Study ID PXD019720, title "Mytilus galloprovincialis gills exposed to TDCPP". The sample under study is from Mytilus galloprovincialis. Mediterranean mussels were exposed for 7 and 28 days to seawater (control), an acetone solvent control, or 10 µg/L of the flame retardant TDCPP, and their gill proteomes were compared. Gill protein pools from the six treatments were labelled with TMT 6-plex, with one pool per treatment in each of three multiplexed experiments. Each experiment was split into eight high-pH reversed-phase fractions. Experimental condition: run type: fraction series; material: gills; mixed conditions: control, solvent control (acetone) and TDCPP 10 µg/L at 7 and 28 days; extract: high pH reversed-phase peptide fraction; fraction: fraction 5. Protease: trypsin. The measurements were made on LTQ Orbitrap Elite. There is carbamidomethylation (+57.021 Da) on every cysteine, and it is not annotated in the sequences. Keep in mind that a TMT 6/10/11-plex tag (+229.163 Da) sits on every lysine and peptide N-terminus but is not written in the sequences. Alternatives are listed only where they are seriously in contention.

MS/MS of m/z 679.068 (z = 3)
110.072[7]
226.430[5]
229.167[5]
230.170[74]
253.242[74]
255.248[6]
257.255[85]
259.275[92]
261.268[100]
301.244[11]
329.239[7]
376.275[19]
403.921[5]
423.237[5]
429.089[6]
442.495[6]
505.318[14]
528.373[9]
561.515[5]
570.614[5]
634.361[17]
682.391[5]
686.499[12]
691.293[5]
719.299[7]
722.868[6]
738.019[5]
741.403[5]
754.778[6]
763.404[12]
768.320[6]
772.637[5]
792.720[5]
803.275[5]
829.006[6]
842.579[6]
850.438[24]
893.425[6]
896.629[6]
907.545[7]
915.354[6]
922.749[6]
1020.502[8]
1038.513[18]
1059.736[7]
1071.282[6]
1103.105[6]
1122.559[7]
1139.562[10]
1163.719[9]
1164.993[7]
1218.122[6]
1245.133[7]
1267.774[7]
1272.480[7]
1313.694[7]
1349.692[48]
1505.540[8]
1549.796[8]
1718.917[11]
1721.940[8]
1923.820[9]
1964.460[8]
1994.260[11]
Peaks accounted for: 376.275: y1, 505.318: y2, 634.361: y3, 763.404: y4, 850.438: y5, 1038.513: y7, 1139.562: y8, 1349.692: y10, 329.239: b1, 686.499: b2, 896.629: b4, 1020.502: y7-H2O, 301.244: a1, 230.170: intact tag
Assignment: VKPLTSTSEEEK
Probability: 99%
Competing matches: none
Modified residues: only the fixed ones
Elemental formula: C81[13C]12H158N17[15N]3O29
Backbone bonds with an ion: 9 of 11
Source protein: PID domain-containing protein (MGAL_10B049982, A0A8B6G9Q0)
Species: Mytilus galloprovincialis
Neutral mass: 2034.182 Da
Stretches of unproven order: P3-L4, S6-T7